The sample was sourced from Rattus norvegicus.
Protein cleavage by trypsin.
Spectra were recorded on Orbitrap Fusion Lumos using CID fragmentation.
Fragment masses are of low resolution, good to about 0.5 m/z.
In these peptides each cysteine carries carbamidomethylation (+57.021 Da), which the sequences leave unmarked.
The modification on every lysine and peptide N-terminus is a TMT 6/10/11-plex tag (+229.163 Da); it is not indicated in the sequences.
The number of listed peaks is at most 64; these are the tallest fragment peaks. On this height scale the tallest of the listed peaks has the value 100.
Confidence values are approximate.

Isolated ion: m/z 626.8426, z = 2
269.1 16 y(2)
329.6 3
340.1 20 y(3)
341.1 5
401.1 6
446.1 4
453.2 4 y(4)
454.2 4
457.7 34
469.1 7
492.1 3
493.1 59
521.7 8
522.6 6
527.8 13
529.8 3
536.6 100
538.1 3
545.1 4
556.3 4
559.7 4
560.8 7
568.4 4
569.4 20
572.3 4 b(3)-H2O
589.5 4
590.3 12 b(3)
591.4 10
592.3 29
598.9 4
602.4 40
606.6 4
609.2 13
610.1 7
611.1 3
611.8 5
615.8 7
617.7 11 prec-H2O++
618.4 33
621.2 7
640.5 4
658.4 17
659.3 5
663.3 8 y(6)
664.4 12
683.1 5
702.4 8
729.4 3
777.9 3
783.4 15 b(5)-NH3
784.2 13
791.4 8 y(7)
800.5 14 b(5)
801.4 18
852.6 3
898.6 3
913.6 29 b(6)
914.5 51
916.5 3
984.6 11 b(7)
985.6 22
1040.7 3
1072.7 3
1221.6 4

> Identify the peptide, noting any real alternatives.
MTQPLIASY [98%]

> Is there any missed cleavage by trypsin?
It has none.